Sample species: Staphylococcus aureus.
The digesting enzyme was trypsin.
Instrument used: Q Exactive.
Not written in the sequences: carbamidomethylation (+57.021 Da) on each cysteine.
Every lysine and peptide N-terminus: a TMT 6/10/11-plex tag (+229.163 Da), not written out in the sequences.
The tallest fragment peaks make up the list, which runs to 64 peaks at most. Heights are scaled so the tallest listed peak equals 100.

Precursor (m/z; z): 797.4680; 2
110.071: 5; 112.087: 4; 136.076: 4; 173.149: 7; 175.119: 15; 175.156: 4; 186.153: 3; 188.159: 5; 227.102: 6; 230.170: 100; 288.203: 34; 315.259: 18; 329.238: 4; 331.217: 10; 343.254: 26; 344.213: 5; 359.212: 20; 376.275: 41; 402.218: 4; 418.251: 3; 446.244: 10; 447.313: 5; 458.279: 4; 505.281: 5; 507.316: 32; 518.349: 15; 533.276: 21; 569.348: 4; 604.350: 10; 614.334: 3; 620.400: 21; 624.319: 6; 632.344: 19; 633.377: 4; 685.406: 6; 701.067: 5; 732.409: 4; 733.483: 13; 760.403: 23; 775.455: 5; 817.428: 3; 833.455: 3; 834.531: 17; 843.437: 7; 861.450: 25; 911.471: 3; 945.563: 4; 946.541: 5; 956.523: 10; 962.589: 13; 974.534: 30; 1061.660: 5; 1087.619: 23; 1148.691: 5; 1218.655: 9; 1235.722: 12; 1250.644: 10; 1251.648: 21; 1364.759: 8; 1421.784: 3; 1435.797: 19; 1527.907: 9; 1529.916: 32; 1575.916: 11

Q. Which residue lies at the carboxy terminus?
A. K, that is, lysine.

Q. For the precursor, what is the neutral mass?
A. 1592.921 Da, i.e. (m/z − 1.00728) × 2.

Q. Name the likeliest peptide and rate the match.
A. ESSVQTLIMK
ID confidence: 99%

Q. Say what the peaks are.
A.
intact tag: 230.170
a1: 331.217
b1: 359.212
y1: 376.275
a2: 418.251
b2: 446.244
a3: 505.281
y2: 507.316
b3: 533.276
a4: 604.350
b4-H2O: 614.334
y3: 620.400
b4: 632.344
a5: 732.409
y4: 733.483
b5: 760.403
a6: 833.455
y5: 834.531
b6-H2O: 843.437
b6: 861.450
y6-NH3: 945.563
a7: 946.541
b7-H2O: 956.523
y6: 962.589
b7: 974.534
y7: 1061.660
b8: 1087.619
y8: 1148.691
b9: 1218.655
y9: 1235.722